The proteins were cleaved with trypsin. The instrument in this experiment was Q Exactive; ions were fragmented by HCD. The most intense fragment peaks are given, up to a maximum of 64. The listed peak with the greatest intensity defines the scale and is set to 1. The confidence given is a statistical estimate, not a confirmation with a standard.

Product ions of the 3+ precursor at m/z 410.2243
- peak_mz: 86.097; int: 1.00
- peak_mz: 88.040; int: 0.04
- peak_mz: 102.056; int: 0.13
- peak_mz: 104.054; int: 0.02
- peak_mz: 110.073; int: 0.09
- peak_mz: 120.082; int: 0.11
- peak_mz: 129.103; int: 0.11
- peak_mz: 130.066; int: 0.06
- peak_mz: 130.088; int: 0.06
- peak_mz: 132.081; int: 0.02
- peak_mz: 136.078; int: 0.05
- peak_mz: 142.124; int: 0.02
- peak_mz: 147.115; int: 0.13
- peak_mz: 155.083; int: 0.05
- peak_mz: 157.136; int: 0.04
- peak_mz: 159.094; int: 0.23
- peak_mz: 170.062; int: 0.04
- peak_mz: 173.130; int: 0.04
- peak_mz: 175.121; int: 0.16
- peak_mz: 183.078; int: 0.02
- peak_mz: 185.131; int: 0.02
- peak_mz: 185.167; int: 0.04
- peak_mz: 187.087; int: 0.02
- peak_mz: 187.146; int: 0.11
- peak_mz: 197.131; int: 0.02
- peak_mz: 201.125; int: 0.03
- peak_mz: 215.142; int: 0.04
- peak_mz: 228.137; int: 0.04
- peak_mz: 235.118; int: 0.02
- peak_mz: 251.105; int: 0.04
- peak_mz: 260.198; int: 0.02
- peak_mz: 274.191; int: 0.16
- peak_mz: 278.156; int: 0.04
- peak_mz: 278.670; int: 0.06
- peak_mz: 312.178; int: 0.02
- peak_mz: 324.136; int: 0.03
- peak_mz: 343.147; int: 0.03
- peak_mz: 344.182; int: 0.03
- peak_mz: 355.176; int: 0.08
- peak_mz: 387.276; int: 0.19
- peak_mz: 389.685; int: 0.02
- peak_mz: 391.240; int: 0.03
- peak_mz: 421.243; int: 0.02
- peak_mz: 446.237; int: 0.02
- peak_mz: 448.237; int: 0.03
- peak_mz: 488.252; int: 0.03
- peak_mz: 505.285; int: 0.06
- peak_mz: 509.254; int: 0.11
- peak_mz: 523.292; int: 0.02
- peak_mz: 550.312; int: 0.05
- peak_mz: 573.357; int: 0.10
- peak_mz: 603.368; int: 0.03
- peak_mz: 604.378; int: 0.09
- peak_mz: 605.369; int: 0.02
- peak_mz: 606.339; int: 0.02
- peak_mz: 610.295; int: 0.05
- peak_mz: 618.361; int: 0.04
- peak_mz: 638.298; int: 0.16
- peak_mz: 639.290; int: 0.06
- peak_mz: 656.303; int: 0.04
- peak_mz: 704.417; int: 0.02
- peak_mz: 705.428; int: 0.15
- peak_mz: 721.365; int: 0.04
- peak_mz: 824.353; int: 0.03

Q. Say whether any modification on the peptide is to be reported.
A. No modification to report.

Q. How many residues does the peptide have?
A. It contains 10 residues.

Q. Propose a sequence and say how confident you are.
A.
- ESRPGEWLVR	99%

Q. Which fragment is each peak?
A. y1 +R at 175.121 | y2 +V at 274.191 | y3 +L at 387.276 | y4 +W at 573.357 | y9^2+ at 550.312 | b6 at 656.303 | y4-NH3^2+ at 278.670 | b3-H2O at 355.176 | b5-H2O at 509.254 | b6-H2O at 638.298 | a1 at 102.056 | internal-PG at 155.083 | immonium L/I at 86.097 | immonium W at 159.094

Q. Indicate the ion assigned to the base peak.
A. Ion immonium L/I is the peak at m/z 86.097: the immonium ion of leucine or isoleucine.

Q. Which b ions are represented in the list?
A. b6.